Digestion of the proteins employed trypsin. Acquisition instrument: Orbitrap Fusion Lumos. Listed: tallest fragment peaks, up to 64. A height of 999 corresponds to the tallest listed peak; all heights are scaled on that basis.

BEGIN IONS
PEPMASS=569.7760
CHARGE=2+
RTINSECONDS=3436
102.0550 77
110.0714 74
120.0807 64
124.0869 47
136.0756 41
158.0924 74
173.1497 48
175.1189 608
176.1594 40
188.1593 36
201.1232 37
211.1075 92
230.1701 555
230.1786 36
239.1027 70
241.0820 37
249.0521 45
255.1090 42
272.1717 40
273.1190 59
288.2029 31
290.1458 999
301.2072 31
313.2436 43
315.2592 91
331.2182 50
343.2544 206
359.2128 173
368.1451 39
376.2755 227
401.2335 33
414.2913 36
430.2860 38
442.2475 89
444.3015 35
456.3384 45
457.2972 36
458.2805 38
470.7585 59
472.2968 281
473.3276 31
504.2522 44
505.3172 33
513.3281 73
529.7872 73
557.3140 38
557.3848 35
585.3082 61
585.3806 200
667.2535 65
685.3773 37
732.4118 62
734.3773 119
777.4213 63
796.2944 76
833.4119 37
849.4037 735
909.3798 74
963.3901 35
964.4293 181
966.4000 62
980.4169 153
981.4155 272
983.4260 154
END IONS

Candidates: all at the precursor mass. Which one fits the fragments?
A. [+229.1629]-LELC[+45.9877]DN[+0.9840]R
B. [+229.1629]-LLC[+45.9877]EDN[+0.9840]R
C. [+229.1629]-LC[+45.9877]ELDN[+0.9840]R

[+229.1629]-LELC[+45.9877]DN[+0.9840]R, candidate A. Series b and y, matched ions: 10 for A, 8 for B and 7 for C.

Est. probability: 99%
Fragment ions: immonium E (102.0550); y1-17 (158.0924); y1 (175.1189); whole tag (230.1701); y2-17 (273.1190); y2 (290.1458); a1 (315.2592); b1 (343.2544); a2 (444.3015); b2 (472.2968); a3 (557.3848); b3 (585.3806); y5 (667.2535); b4 (734.3773); y6 (796.2944); b5 (849.4037); b6 (964.4293)